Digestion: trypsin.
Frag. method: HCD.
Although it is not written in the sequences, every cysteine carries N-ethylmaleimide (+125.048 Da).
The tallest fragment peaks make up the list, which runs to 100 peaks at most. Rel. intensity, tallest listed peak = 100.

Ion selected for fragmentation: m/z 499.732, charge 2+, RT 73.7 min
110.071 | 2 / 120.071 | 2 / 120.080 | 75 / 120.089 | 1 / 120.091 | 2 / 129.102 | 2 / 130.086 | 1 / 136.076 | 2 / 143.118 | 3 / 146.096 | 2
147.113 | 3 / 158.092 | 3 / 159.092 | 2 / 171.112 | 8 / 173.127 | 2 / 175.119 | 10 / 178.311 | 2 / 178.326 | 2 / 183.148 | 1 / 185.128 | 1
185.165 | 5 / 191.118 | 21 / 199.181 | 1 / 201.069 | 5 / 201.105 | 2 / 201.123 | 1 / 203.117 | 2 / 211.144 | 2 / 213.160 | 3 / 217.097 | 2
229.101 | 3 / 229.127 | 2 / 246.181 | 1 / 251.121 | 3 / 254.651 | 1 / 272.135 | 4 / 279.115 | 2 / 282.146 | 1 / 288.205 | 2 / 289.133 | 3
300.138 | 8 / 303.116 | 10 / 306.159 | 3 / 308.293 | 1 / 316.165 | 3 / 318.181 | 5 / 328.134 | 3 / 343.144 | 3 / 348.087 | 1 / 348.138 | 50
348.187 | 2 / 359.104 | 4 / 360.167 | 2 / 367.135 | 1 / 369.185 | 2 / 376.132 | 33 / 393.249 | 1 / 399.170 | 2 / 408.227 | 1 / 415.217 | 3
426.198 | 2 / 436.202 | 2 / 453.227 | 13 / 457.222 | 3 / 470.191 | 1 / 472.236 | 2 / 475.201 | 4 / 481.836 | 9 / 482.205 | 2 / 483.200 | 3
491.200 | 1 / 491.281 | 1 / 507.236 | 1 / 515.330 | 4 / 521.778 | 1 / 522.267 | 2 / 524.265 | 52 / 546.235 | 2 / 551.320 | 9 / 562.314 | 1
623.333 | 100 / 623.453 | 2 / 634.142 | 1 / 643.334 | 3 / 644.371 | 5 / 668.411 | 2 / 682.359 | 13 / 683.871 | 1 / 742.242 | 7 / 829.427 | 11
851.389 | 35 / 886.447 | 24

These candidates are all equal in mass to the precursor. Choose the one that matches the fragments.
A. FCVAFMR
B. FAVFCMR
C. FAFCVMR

Choose A, FCVAFMR. Ion matches (b and y): 10 for A, 5 for B and 4 for C.

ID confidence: 99%
Marked peaks: 175.119 = y1, 306.159 = y2, 453.227 = y3, 524.265 = y4, 623.333 = y5, 851.389 = y6, 426.198 = y6++, 376.132 = b2, 475.201 = b3, 546.235 = b4, 158.092 = y1-NH3, 289.133 = y2-NH3, 436.202 = y3-NH3, 507.236 = y4-NH3, 348.138 = a2, 143.118 = int. VA-CO, 171.112 = int. VA, 251.121 = int. FM-CO, 279.115 = int. FM, 300.138 = int. CV-CO, 318.181 = int. VAF, 328.134 = int. CV, 399.170 = int. CVA, 120.080 = imm. F